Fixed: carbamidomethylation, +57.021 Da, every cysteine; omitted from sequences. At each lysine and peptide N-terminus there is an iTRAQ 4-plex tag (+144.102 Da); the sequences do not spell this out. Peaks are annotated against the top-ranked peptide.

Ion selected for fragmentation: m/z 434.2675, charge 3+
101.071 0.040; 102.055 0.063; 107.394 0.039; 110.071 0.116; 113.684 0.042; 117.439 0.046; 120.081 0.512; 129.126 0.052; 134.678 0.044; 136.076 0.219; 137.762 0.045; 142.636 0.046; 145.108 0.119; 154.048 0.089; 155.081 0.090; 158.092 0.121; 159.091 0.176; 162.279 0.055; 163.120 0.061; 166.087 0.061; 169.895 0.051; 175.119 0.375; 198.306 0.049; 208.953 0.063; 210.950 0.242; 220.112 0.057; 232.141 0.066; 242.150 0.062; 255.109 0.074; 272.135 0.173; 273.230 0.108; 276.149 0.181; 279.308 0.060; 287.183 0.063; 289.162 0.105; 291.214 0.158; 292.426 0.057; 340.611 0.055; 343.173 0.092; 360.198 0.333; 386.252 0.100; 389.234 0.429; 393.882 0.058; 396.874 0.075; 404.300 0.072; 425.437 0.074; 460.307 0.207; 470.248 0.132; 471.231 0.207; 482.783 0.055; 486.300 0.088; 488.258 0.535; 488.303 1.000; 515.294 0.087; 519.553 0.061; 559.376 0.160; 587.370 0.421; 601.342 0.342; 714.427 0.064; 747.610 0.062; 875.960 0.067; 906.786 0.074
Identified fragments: 101.071 = imm(Q) | 145.108 = intact tag | 158.092 = y1-NH3 | 175.119 = y1 | 242.150 = int LQ | 272.135 = y2-NH3 | 276.149 = b1 | 289.162 = y2 | 343.173 = y3-NH3 | 360.198 = y3 | 389.234 = b2 | 460.307 = a3 | 470.248 = y4-H2O | 471.231 = y4-NH3 | 488.258 = y4 | 488.303 = b3 | 559.376 = a4 | 587.370 = b4 | 601.342 = y5 | 714.427 = y6
Peptide: MLVVLLQANR
Confidence: 99%
PTMs: only the fixed ones
Molecular formula: C55[13C]3H105N16[15N]O14S
Monoisotopic mass: 1299.7819 Da
Intensity explained: 58%
Cleavages seen: 9 of 9
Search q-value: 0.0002
Protein: Annexin A5 (Anxa5, P48036)
Neutral mass: 1299.781 Da
Order not shown by the fragments: none

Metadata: This one is from Mus musculus. Conditions of this sample: material: sperm; itraq mix: Cmtm4 knockout and wild type. Digestion was done with trypsin. Note that the instrument was Q Exactive.